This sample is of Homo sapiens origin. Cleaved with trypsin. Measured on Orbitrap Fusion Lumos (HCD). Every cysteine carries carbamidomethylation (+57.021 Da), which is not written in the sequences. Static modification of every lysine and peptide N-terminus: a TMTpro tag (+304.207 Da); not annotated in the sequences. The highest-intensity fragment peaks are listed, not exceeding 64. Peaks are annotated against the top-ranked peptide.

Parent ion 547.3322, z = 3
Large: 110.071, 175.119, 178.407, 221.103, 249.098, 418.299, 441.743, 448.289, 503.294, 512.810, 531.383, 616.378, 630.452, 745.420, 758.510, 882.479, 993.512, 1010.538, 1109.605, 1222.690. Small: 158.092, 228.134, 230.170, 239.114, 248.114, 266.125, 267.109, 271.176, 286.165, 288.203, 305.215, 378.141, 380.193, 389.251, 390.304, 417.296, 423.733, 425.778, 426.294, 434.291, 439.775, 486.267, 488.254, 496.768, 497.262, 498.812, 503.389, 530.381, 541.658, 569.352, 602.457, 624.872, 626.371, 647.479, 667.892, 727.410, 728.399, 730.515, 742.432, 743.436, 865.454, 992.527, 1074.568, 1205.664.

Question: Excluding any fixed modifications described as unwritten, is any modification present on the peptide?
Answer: No, there is none to report.

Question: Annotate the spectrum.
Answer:
- 175.12: y1 +R
- 288.20: y2 +L
- 389.25: y3 +T
- 503.29: y4 +N
- 616.38: y5 +I
- 745.42: y6 +E
- 882.48: y7 +H
- 441.74: y7²⁺
- 1010.54: y8 +Q
- 1109.61: y9 +V
- 1222.69: y10 +L
- 418.30: b1 +L
- 531.38: b2 +L
- 630.45: b3 +V
- 758.51: b4 +Q
- 448.29: b5²⁺ +H
- 512.81: b6²⁺ +E
- 569.35: b7²⁺ +I
- 626.37: b8²⁺ +N
- 158.09: y1-NH3
- 271.18: y2-NH3
- 486.27: y4-NH3
- 727.41: y6-H2O
- 728.40: y6-NH3
- 865.45: y7-NH3
- 992.53: y8-H2O
- 993.51: y8-NH3
- 496.77: y8-H2O²⁺
- 497.26: y8-NH3²⁺
- 1205.66: y10-NH3
- 439.78: b5-NH3²⁺
- 667.89: b9-H2O²⁺
- 390.30: a1
- 503.39: a2
- 602.46: a3
- 730.52: a4
- 541.66: precursor-NH3³⁺
- 228.13: internal-VQ
- 239.11: internal-HE-CO
- 249.10: internal-HE-H2O
- 266.13: internal-QH
- 267.11: internal-HE
- 380.19: internal-HEI
- 110.07: imm H
- 305.22: cleaved tag

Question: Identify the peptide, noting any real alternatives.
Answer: LLVQHEINTLR [0.99]

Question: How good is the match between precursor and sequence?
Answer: theoretical_mz=547.3320; error=+0.4 ppm.

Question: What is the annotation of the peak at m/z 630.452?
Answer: m/z 630.452 is identified as b3, representing the first 3 residues (LLV), charge 1+.

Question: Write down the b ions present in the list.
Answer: b1, b2, b3, b4, b5, b6, b7 and b8.

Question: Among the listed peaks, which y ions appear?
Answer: y1, y2, y3, y4, y5, y6, y7, y8, y9 and y10.